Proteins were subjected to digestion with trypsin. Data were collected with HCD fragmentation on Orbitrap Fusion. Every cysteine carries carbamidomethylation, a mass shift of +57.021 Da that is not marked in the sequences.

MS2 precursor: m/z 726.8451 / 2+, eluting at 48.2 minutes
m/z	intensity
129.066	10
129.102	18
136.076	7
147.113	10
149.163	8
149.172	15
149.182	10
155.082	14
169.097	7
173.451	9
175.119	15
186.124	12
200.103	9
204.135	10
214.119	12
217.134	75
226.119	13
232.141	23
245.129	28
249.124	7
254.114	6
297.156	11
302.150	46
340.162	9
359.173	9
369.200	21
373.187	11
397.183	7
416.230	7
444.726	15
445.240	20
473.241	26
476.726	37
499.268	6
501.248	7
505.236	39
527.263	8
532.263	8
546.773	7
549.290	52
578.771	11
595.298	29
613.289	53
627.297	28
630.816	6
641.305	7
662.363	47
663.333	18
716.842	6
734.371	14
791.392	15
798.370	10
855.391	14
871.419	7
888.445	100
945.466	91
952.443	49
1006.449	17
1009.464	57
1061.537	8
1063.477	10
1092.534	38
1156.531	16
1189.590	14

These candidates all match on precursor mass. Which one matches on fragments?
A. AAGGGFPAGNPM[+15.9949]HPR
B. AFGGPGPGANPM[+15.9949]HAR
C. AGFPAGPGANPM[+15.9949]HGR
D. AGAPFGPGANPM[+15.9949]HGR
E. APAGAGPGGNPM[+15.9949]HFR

Option D: AGAPFGPGANPM[+15.9949]HGR. The matched b and y ions number 3 for A, 3 for B, 13 for C, 17 for D and 5 for E.

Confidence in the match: 0.99
What each peak is:
175.12	y1
232.14	y2
369.20	y3
613.29	y5
798.37	y7
855.39	y8
952.44	y9
476.73	y9++
1009.46	y10
505.24	y10++
1156.53	y11
578.77	y11++
627.30	y12++
129.07	b2
200.10	b3
297.16	b4
501.25	b6
549.29	y5-CH4SO
663.33	y6-CH4SO
734.37	y7-CH4SO
791.39	y8-CH4SO
888.45	y9-CH4SO
444.73	y9-CH4SO++
945.47	y10-CH4SO
1092.53	y11-CH4SO
546.77	y11-CH4SO++
1189.59	y12-CH4SO
595.30	y12-CH4SO++
226.12	int(GAP)
302.15	int(PFG)
340.16	int(PGAN)
359.17	int(FGPG)
373.19	int(GAPF)
527.26	int(PFGPGA)